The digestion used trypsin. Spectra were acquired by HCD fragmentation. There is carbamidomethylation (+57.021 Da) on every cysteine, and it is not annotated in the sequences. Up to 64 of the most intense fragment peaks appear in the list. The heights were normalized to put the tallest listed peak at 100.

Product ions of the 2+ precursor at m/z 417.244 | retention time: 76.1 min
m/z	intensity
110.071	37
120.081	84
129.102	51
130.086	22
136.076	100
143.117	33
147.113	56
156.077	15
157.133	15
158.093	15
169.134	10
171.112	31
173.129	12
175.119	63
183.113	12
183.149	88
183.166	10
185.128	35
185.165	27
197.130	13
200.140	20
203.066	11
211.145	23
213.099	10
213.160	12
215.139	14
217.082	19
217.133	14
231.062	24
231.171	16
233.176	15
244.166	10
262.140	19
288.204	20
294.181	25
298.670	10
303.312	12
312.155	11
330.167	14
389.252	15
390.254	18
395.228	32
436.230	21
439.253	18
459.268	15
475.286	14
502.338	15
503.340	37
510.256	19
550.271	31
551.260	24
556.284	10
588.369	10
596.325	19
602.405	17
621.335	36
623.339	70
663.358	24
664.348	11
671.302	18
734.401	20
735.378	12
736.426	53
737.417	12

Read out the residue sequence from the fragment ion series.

The precursor, m/z 417.244 with charge state 2+, has neutral mass 832.473 Da.

y series read C-terminus first; origin at water plus a proton (19.018):
y1 147.113: +128.095 = K
y2 294.181: +147.068 = F
y3 395.228: +101.047 = T
y4 510.256: +115.028 = D
y5 623.339: +113.083 = L/I
y6 736.426: +113.087 = L/I
MH+ - last y ion: 97.05 = P

b series, N-terminal residue first, counted from a proton (1.007):
b2 211.145: +210.138 = a gap, perhaps L/I + P
b4 439.253: +228.108 = a gap, perhaps D + L/I, or E + V, or M + P
What remains between the final b ion and the whole peptide (MH+, less water)? 376.22 = residues left unassigned

The sequence assigned to this spectrum is PLLDTFK, and its computed mass is 832.469 Da. The masses do not tell L from I, so that choice is not read from the ladders.

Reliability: probable, 95%
Peak annotations: immonium F at 120.081, y1-H2O at 129.102, y1-NH3 at 130.086, y1 at 147.113, a2 at 183.149, b2 at 211.145, y2 at 294.181, LDT-H2O internal at 312.155, LDT internal at 330.167, y3 at 395.228, b4 at 439.253, y4 at 510.256, y5 at 623.339, y6 at 736.426